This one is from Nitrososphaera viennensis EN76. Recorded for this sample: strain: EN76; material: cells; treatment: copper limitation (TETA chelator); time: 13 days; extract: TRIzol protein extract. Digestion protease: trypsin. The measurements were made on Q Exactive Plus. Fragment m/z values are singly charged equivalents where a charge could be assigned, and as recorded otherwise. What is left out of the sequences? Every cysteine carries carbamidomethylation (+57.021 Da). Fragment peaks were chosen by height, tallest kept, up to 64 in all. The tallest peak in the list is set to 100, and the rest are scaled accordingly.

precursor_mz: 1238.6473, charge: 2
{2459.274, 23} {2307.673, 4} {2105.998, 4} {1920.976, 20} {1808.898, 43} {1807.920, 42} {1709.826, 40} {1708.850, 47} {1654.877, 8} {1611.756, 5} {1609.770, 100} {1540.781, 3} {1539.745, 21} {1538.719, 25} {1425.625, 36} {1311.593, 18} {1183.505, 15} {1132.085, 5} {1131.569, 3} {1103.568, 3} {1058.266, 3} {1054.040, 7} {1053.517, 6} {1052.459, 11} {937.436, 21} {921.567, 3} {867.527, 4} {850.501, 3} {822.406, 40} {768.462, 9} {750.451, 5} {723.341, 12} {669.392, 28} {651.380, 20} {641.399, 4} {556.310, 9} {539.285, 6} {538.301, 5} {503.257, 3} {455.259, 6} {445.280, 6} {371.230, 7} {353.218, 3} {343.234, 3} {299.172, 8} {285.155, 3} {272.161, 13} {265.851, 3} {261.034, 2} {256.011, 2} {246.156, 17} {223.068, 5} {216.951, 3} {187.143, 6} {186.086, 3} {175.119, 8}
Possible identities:
  TLGVGQIVVALNKMDDVGYQEAR (confidence 99%)
Theoretical neutral mass: 2475.2792 Da
Error: +0.4 ppm
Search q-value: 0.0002
Neutral mass: 2475.280 Da
Fragment assignments: 175.119 = y1, 186.086 = internal GQ, 187.143 = a2, 246.156 = y2, 272.161 = b3, 285.155 = internal VGQ, 299.172 = internal GQI, 343.234 = a4, 353.218 = b4-H2O, 371.230 = b4, 503.257 = y4, 538.301 = b6-H2O, 539.285 = b6-NH3, 556.310 = b6, 641.399 = a7, 651.380 = b7-H2O, 669.392 = b7, 723.341 = y6, 750.451 = b8-H2O, 768.462 = b8, 822.406 = y7, 850.501 = b9-NH3, 867.527 = b9, 937.436 = y8, 1052.459 = y9, 1053.517 = y19²⁺, 1131.569 = y21²⁺, 1183.505 = y10, 1311.593 = y11, 1425.625 = y12, 1538.719 = y13, 1609.770 = y14, 1654.877 = b16, 1708.850 = y15, 1807.920 = y16, 1920.976 = y17